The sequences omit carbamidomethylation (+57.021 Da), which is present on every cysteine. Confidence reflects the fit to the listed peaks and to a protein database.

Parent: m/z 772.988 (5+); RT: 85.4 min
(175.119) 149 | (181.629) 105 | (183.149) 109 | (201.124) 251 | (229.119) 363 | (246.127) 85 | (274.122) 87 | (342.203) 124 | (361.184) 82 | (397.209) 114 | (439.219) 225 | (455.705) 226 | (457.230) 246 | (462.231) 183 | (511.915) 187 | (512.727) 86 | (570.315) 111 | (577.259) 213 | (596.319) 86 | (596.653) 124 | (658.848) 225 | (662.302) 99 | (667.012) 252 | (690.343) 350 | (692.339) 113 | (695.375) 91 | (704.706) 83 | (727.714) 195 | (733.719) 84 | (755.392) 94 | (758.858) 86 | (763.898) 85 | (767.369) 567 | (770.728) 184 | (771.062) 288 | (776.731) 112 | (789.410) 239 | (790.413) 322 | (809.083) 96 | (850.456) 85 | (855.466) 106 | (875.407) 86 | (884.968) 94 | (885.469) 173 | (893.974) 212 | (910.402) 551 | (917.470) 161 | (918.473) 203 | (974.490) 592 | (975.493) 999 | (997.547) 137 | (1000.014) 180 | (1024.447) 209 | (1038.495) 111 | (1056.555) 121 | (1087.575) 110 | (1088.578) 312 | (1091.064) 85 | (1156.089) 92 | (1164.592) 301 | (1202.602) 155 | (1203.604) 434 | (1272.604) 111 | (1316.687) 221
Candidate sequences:
* [-17.0265]-QGRPVYISLPHFLHASPDISEPIEGLNPNEEEHR [high]
PTMs: cyclisation to pyroglutamate on the N-terminus
Elemental formula: C172H258N48O54
Calculated mass: 3859.8918 Da
Share of listed intensity explained: 37%
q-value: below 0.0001
Order taken from the database: Q1-L9, P10-A15, P17-D18, E24-L26, P28-H33
Fragment matches:
175.119,y1
397.209,int PIEG
455.705,y7 2+
511.915,y13 3+
512.727,y8 2+
596.319,b16 3+
596.653,b16 3+ iso1
662.302,y11 2+
667.012,b18 3+
704.706,b19 3+
733.719,b20 3+
758.858,y13-NH3 2+
767.369,y13 2+
776.731,b21 3+
809.083,b22 3+
850.456,b15 2+
875.407,y15 2+
884.968,b16-H2O 2+
885.469,b16-NH3 2+
893.974,b16 2+
910.402,y7
997.547,b9
1000.014,b18 2+
1024.447,y8
1056.555,b19 2+
1091.064,b20-H2O 2+
1156.089,b21-NH3 2+
1164.592,b21 2+
Likely also present: EVLDLGQVLDTGER, 2+, precursor 772.40. Ions: b2 229.119, b3 342.203, y3 361.184, b4 457.230, y4 462.231, b5 570.315, y5 577.259, y6 690.343, b7 755.392, y7 789.410, y8 917.470, y9 974.490, y10 1087.575, y11 1202.602

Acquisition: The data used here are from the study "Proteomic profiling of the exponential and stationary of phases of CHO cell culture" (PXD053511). The biological material was derived from Cricetulus griseus. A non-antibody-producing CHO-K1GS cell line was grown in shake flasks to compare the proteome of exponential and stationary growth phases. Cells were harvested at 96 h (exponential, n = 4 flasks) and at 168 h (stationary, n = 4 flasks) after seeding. The sample: strain: CHO-K1GS (non-antibody producing); material: cell pellet; medium: CD FortiCHO with 4 mM L-glutamine; treatment: cycloheximide before harvest; dose: 100 µg/ml for 5 min; time: 96 h (exponential phase). Protein digestion was performed with trypsin. MS instrument: Orbitrap Eclipse | fragmentation: HCD.